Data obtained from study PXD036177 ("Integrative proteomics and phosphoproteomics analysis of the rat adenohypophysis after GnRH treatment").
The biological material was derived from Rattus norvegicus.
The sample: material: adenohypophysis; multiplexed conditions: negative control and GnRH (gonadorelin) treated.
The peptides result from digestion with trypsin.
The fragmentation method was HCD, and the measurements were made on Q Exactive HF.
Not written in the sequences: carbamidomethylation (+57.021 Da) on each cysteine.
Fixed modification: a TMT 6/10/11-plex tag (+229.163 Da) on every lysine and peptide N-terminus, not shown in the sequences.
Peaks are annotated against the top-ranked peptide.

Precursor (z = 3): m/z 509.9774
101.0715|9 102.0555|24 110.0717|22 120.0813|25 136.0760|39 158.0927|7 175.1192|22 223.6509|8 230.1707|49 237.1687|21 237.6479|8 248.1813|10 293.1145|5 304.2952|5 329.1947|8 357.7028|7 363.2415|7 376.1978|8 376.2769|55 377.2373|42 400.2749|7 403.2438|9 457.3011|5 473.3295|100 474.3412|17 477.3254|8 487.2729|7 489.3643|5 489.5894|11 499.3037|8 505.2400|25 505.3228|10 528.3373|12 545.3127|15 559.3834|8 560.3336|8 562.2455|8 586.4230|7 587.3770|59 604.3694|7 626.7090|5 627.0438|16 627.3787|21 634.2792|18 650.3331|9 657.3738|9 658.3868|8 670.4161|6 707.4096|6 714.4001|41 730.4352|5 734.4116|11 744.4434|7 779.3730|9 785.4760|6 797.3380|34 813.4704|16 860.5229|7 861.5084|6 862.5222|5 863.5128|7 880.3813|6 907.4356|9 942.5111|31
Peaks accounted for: [(376.2769, "y1 +K"), (473.3295, "y2 +P"), (237.1687, "y2^2+"), (400.2749, "b2 +GL"), (528.3373, "b3 +Q"), (657.3738, "b4 +E"), (714.4001, "b5 +G"), (813.4704, "b6 +V"), (942.5111, "b7 +E"), (785.4760, "a6"), (101.0715, "imm Q"), (102.0555, "imm E"), (230.1707, "cleaved tag")]
Best candidate: GLQEGVELPK 99%
Calculated mass: 1526.9074 Da | Precursor error: +1.9 ppm | Share of listed intensity explained: 38% | Backbone bonds with an ion: 8 of 9 | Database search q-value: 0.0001 | From protein: NFKB inhibitor interacting Ras-like 1 (Nkiras1, A0A8I6APQ3) | Position in protein: 180-189 | Residues whose order the peaks leave open: G1-L2
Probably co-isolated: FPLM[+15.9949]YEENSR, charge 3, m/z 510.92; its peaks: y1 175.1192, y3 376.1978, y4 505.2400, b3 587.3770, y5 634.2792, b4 734.4116